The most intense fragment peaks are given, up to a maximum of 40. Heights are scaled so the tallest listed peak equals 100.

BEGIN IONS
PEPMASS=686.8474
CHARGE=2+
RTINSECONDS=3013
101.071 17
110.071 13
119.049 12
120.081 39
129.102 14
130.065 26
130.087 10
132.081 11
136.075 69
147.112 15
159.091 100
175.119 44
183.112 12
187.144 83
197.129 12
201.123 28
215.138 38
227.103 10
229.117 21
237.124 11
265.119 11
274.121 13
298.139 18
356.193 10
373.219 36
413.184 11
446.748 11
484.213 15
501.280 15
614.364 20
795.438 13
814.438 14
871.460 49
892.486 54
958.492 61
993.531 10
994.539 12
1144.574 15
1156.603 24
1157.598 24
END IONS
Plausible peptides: {"LDWSGEALQPTR": "99%"}
PTMs: none | Formula: C60H93N17O20 | Calculated monoisotopic mass: 1371.6783 Da | Mass error: +1.4 ppm | Cleavages seen: 8 of 11 | Protein: BPI fold-containing family B member 2 (BPIFB2, Q8N4F0) | Protein positions: 57-68 | Organism: Homo sapiens | Termini: one end was not made by the enzyme | Order not fixed by the main ion series: L1-D2, E6-A7, P10-T11
Interpreted peaks: 101.07 is Imm-Q, 159.09 is Imm-W, 175.12 is y1, 201.12 is a2, 229.12 is b2, 356.19 is y3-NH3, 373.22 is y3, 484.21 is b4-H2O, 501.28 is y4, 614.36 is y5, 814.44 is y7, 871.46 is y8, 958.49 is y9, 1144.57 is y10

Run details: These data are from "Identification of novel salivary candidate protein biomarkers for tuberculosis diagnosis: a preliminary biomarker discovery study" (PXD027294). This sample is of Homo sapiens origin. Experimental condition: material: saliva. Protease used: trypsin. Mass spectrometer Q Exactive, fragmentation HCD.